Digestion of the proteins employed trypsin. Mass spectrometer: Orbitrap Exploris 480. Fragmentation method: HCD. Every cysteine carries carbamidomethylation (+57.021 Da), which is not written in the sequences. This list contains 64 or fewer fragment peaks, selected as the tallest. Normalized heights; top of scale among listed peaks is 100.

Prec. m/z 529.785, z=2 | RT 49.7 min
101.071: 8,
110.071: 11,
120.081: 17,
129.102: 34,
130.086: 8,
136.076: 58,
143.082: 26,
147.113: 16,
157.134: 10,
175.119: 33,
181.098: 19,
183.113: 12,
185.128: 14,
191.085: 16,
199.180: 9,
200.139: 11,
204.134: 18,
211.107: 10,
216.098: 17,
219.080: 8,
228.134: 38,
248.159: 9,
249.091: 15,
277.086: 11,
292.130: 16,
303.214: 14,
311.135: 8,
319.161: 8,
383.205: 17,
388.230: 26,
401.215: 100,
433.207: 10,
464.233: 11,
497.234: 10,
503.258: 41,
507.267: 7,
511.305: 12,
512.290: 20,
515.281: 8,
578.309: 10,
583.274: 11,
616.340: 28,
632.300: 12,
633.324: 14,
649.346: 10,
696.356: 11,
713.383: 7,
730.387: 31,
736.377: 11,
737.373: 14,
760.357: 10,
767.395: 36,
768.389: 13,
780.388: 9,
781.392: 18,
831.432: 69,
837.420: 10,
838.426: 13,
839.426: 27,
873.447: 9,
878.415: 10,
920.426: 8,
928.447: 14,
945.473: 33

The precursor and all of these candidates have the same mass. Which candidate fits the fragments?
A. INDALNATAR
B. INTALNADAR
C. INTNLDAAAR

C
b and y ions with a match: 4 for A, 5 for B and 8 for C.

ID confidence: 99%
Identified fragments:
- y1, 175.119
- a2, 200.139
- b2-NH3, 211.107
- b2, 228.134
- y4, 388.230
- y9-H2O++, 464.233
- y5, 503.258
- y6, 616.340
- y7, 730.387
- y8, 831.432
- y9-NH3, 928.447
- y9, 945.473
Likely interfering peptide: SMTSAAAFNR/2 at m/z 528.25, with b2 219.080, y4 507.267, y5 578.309, y6 649.346, y7 736.377, y8 837.420